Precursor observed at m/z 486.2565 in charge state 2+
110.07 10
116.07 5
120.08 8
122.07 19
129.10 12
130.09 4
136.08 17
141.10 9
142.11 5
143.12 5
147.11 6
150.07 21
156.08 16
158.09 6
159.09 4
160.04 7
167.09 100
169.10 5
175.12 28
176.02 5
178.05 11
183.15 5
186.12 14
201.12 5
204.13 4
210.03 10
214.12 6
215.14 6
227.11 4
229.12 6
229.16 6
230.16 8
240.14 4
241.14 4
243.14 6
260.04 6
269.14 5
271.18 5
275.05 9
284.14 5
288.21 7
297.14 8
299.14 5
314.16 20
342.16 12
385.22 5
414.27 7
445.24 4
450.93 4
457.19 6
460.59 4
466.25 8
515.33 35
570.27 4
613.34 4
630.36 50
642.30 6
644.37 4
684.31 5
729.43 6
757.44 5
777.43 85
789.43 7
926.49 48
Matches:
1) [+57.0215]-HFDLNLR 0.45
2) H[+57.0215]FDLNLR 0.45
These differ only in where the modification sits.
Taxon: Mus musculus | Neutral mass: 970.498 Da
Fragment annotation for the leading candidate: 110.07 is immonium H, 120.08 is immonium F, 158.09 is y1-NH3, 167.09 is a1, 175.12 is y1, 201.12 is DL-CO internal, 229.12 is DL internal, 271.18 is y2-NH3, 288.21 is y2, 314.16 is a2, 342.16 is b2, 385.22 is y3-NH3, 457.19 is b3, 515.33 is y4, 570.27 is b4, 613.34 is y5-NH3, 630.36 is y5, 684.31 is b5, 777.43 is y6

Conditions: The sample originates from Mus musculus. Mouse spermatogonial stem cells were differentiated in vitro for 48 h by co-culture with testicular somatic cells, and lysates were used for pull-down with biotinylated histone H3 peptides. Unmodified H3, H3K9me2 and H3S10ph peptide baits (three replicates each) were compared to identify modification-specific binding proteins. Experimental condition: strain: EGFP-SSC cell line; material: spermatogonial stem cell lysate; treatment: H3K9me2 peptide bait; time: 48 h differentiation co-culture; extract: biotin-streptavidin peptide pull-down, on-bead digest. Digestion was done with trypsin. Analysis was carried out on Orbitrap Fusion Lumos. These are deconvoluted peaks, so an ion of higher charge, the precursor included, can appear at its 1+ m/z.